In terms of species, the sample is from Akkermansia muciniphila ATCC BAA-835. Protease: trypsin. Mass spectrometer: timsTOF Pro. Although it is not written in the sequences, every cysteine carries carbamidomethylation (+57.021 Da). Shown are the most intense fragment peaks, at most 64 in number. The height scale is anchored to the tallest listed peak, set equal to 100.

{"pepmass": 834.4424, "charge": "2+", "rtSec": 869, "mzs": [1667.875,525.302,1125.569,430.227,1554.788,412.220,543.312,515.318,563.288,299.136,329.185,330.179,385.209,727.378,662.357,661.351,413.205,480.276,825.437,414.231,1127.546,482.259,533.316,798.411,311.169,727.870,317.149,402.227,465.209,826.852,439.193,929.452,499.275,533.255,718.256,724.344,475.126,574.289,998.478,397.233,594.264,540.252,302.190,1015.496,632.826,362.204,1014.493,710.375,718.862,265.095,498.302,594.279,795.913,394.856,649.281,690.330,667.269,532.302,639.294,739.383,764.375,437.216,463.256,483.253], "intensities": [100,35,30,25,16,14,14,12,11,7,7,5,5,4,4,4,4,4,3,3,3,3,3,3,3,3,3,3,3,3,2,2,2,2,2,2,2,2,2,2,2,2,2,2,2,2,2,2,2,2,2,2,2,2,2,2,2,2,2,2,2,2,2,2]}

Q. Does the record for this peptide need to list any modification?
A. No modifications to list.

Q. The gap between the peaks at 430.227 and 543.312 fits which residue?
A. The distance between the peaks is 113.085, which fits the residue mass of leucine or isoleucine (L/I), 113.084.

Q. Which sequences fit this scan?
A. ITNTIPVMHEAVASGK [near certain]

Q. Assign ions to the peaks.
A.
ion	m/z
precursor	1667.88
b5-H2O	525.30
y11	1125.57
b4	430.23
y15	1554.79
b4-H2O	412.22
b5	543.31
a5	515.32
y11++	563.29
b3	329.19
y14++	727.38
y7	661.35
b4-NH3	413.21
precursor-H2O++	825.44
y8	798.41
b3-H2O	311.17
y9	929.45
y4	362.20
y14-NH3++	718.86
y6	532.30
internal-HEAV	437.22

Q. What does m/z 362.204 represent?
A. The peak at m/z 362.204 is the ion y4, which here means the last 4 residues (ASGK), charge 1+.

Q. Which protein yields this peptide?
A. Adenylosuccinate synthetase (purA, B2UPQ6), residues 200 to 215.